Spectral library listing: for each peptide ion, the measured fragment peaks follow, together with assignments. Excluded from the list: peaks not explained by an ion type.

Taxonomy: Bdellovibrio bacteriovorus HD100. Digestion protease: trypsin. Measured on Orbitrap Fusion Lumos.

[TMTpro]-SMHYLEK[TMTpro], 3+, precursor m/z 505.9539
-----
110.07/54 imm. H
136.08/30 imm. Y
249.16/8 internal-YL-CO
269.11/2 internal-MH
277.15/2 internal-YL
305.21/9 tag ion
330.68/64 b3++
392.25/29 b1
412.21/17 b4++
451.32/28 y1
495.29/14 a2
523.29/100 b2
562.35/8 y2-H2O
580.36/46 y2
632.35/14 a3
660.34/38 b3
693.44/30 y3
823.41/4 b4
856.51/12 y4
936.49/2 b5
1065.54/1 b6
-----
Confidence: 0.99

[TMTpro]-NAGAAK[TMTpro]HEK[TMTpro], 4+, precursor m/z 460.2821
-----
110.07/43 imm. H
305.21/36 tag ion
359.21/30 y3++
419.26/31 b1
451.32/48 y1
455.78/14 precursor-H2O++++
456.03/8 precursor-NH3++++
490.30/13 b2
547.31/38 b3
561.35/100 b6++
575.37/19 y4++
580.36/57 y2
610.89/11 y5++
618.35/42 b4
629.88/8 b7++
674.91/7 y7++
689.39/20 b5
717.42/25 y3
-----
Confidence: 0.99

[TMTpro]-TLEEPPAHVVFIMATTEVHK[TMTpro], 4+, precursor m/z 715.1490
-----
110.07/42 imm. H
294.69/41 y2++
305.21/21 tag ion
451.32/100 y1
588.38/61 y2
590.32/44 b8++
590.82/46 b8++ isotope
639.85/24 b9++
640.36/27 b9++ isotope
648.39/25 b3
687.45/42 y3
762.92/27 b11++
763.42/35 b11++ isotope
777.43/68 b4
917.54/11 y5
1042.57/22 b7
1089.63/9 y7
-----
Confidence: 0.99

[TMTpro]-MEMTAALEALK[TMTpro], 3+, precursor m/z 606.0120
-----
201.09/2 internal-EA
215.14/4 internal-LE-CO
243.13/12 internal-LE
282.71/3 y2++
305.21/6 tag ion
314.17/6 internal-ALE
436.25/9 b1
451.32/100 y1
537.30/1 a2
564.40/53 y2
565.30/22 b2
635.44/35 y3
668.34/2 a3
696.34/22 b3
746.47/7 y4-H2O
764.48/23 y4
779.37/30 b4-H2O
797.38/21 b4
840.43/2 a5
850.41/6 b5-H2O
868.42/37 b5
877.56/4 y5
911.46/2 a6
921.45/1 b6-H2O
939.46/73 b6
1052.54/5 b7
1181.58/1 b8
-----
Confidence: 0.99